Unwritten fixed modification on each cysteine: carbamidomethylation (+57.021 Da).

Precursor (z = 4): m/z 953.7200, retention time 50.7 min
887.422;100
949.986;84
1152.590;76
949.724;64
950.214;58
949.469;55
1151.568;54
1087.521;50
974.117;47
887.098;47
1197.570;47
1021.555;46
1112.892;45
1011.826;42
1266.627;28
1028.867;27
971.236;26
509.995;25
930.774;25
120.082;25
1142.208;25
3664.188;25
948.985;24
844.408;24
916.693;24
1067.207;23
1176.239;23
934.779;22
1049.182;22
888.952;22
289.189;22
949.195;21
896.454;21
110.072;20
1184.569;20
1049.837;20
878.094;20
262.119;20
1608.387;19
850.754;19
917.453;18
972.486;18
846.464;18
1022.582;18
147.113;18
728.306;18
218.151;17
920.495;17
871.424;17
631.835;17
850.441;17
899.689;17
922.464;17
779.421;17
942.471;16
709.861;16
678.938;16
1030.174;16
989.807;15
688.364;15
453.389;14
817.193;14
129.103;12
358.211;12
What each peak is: 110.072 immonium H, 120.082 immonium F, 129.103 y1-H2O+, 147.113 y1+, 218.151 y2+, 262.119 b2+, 289.189 y3+, 631.835 y11-H2O++, 728.306 b6+, 779.421 y7+, 844.408 b22+++, 887.098 b23+++, 930.774 b24+++, 949.195 p-NH3++++, 949.469 y16++, 1021.555 y9+, 1049.182 b27+++, 1087.521 b28+++, 1152.590 y10+, 1197.570 b21++
Putative peptide: FNVDHDAVLDNVLYARAYTSEHQMELLDYVAAK with an M+1 precursor [0.70]; alternatively FNVDHDAVLDNVLYARAYTSEHQ[Deamidated]MELLDYVAAK [0.10]; alternatively FNVDHDAVLDN[Deamidated]VLYARAYTSEHQMELLDYVAAK [0.10]
Neutral mass: 3810.851 Da (M+1 peak)

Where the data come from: The sample was prepared from Homo sapiens. Protein digestion was performed with trypsin. Fragmentation = HCD.